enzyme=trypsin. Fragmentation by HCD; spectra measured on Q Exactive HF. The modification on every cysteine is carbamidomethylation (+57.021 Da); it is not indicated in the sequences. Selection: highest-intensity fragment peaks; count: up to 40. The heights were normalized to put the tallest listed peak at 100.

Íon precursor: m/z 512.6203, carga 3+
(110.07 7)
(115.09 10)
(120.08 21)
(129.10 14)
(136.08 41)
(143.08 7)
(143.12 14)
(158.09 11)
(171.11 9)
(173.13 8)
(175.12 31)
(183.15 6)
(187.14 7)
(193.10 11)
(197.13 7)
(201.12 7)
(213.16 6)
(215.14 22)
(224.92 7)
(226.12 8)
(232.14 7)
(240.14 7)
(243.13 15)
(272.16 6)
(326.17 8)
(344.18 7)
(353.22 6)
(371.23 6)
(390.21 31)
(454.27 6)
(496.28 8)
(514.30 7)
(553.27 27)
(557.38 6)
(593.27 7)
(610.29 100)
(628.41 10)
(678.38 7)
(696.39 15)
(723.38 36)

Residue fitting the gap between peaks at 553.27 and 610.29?
A residue mass of 57.02, that of glycine (G), matches the observed gap of 57.02.

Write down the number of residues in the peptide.
The peptide is 15 residues long.

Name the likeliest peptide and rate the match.
LETLGVTVIGYGTGR - 99%

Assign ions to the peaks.
136.08,immonium Y
143.12,LG-CO internal
158.09,y1-NH3
171.11,LG internal
173.13,VT-CO internal
175.12,y1
201.12,VT internal
213.16,VI internal
215.14,a2
232.14,y2
243.13,b2
272.16,TLG internal
326.17,b3-H2O
344.18,b3
371.23,TLGV internal
390.21,y4
553.27,y5
593.27,y6-NH3
610.29,y6
696.39,b7-H2O
723.38,y7

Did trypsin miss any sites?
No, none.

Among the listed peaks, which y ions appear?
y1, y2, y4, y5, y6 and y7.